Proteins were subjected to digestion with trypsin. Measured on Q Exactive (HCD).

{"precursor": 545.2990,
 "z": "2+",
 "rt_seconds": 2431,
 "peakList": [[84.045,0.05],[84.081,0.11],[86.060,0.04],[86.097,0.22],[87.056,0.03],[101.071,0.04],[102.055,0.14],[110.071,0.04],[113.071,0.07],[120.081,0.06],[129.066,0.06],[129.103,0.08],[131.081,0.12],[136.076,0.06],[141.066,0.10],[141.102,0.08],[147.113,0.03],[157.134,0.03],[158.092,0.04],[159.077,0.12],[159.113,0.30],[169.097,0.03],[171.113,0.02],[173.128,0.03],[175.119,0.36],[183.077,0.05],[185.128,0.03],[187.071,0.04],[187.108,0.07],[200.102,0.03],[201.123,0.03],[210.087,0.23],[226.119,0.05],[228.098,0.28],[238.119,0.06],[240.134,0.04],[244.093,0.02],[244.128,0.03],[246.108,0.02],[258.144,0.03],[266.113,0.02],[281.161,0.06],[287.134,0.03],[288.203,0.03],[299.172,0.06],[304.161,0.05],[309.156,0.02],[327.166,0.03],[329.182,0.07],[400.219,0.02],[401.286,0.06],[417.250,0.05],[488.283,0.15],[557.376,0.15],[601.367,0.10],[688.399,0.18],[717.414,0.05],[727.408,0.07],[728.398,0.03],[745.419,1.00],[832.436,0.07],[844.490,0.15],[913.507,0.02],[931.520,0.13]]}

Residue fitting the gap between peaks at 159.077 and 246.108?
Observed difference: 87.031. Matching residue: serine (S). Residue mass: 87.032.

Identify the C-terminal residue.
R, that is, arginine.

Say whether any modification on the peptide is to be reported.
Modifications to report: none.

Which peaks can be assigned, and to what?
175.119 (y1) | 688.399 (y6) | 745.419 (y7) | 844.490 (y8) | 931.520 (y9) | 159.077 (b2) | 246.108 (b3) | 158.092 (y1-NH3) | 727.408 (y7-H2O) | 728.398 (y7-NH3) | 913.507 (y9-H2O) | 141.066 (b2-H2O) | 228.098 (b3-H2O) | 327.166 (b4-H2O) | 131.081 (a2) | 157.134 (internal LA-CO) | 159.113 (internal SV-CO) | 169.097 (internal SV-H2O) | 185.128 (internal LA) | 187.108 (internal SV) | 226.119 (internal SVG-H2O) | 240.134 (internal VGT-H2O) | 244.128 (internal SVG) | 258.144 (internal VGT) | 86.097 (immonium L/I)

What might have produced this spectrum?
GTSVGTLAIDR
Certainty: very strong

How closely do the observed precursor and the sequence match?
The calculated m/z comes out at 545.2986, for an error of +0.8 ppm.

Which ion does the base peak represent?
Peak at m/z 745.419, assigned y7: the last 7 residues (GTLAIDR), charge 1+.

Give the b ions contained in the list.
b2 and b3.

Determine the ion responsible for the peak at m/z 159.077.
m/z 159.077: b2, the first 2 residues (GT), charge 1+.